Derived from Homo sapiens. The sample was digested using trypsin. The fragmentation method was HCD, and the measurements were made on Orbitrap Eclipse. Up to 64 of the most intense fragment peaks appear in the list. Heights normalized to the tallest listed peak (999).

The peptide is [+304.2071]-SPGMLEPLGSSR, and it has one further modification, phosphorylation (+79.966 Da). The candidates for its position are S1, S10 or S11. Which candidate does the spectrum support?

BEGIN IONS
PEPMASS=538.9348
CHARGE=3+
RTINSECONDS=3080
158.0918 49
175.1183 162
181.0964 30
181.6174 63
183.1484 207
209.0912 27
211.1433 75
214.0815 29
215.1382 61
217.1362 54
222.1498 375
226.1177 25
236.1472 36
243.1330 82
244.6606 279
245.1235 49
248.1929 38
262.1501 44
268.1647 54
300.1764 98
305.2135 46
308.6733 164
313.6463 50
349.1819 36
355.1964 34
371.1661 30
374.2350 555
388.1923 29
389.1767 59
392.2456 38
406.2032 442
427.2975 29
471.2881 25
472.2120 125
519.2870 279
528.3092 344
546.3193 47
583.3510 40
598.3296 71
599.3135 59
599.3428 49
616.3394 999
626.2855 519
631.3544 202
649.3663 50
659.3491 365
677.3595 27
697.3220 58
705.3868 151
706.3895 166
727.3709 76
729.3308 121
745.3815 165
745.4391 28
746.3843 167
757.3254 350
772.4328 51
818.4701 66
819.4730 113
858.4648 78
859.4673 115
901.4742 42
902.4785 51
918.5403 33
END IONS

The ions y4 at 406.2032, y6 at 616.3394 and b3 at 626.2855 fit S1 and not S10. The ions y4 at 406.2032, y6 at 616.3394 and b3 at 626.2855 fit S1 and not S11. S1 is the modified position, so the peptide reads [+304.2071]-S[+79.9663]PGMLEPLGSSR.

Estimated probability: 99%
Peak annotations: y1 +R 175.12, y2 +S 262.15, y3 +S 349.18, y4 +G 406.20, y5 +L 519.29, y6 +P 616.34, y6²⁺ 308.67, y7 +E 745.38, y8 +L 858.46, b1 +[+304.2071]-S[+79.9663] 472.21, b3 +PG 626.29, b4 +M 757.33, y1-NH3 158.09, y2-NH3 245.12, y4-H2O 388.19, y4-NH3 389.18, y6-H2O 598.33, y6-NH3 599.31, y7-H2O 727.37, b2-H3PO4 471.29, b3-H3PO4 528.31, b4-H3PO4 659.35, b5-H3PO4 772.43, b6-H3PO4 901.47, a4 729.33, internal-PL-CO 183.15, internal-PL 211.14, internal-LE-CO 215.14, internal-LE 243.13, internal-PLG 268.16, internal-PLGS 355.20, intact tag 305.21